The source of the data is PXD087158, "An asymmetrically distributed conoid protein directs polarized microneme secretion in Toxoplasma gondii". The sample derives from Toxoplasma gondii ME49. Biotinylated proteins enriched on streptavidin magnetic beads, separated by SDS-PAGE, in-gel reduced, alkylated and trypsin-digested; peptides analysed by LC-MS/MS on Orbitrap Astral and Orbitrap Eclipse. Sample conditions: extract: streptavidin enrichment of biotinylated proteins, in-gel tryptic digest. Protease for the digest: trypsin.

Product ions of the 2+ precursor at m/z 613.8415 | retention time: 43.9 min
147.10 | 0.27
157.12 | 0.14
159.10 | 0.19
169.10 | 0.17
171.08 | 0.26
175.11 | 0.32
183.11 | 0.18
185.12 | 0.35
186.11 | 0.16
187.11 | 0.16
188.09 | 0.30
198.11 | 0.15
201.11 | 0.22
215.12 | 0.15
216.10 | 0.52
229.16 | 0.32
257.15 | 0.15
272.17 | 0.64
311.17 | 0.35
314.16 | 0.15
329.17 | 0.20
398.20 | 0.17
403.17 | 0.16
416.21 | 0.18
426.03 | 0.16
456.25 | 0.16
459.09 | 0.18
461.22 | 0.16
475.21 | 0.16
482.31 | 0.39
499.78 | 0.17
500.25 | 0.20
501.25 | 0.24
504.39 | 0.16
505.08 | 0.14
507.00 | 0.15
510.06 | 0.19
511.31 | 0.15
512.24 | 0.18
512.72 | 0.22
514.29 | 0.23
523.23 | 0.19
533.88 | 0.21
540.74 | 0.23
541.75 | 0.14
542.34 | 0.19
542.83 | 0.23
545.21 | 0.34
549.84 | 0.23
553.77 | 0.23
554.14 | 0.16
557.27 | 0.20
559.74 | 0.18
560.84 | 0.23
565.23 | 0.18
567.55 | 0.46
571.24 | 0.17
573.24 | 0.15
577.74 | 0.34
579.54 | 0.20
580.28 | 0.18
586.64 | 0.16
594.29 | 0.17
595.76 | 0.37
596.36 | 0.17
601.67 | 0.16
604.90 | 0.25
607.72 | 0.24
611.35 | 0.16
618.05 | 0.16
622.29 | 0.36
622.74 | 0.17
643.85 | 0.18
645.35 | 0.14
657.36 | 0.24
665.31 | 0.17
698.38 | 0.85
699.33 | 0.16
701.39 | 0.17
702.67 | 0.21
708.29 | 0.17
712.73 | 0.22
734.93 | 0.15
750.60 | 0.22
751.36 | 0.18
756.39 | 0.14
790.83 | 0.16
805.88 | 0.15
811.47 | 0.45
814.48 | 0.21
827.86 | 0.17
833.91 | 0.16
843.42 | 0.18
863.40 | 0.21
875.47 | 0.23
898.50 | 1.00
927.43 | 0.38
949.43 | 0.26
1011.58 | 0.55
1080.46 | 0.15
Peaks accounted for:
898.50,y8
698.38,y6
272.17,y2
1011.58,y9
216.10,b2
811.47,y7
482.31,y4
311.17,b3-18
416.21,b4
611.35,y5
Peptide call: NTLSLSEPIPR (uncertain, 50%) / NTISLSEPIPR (uncertain, 50%)
Neutral mass: 1225.668 Da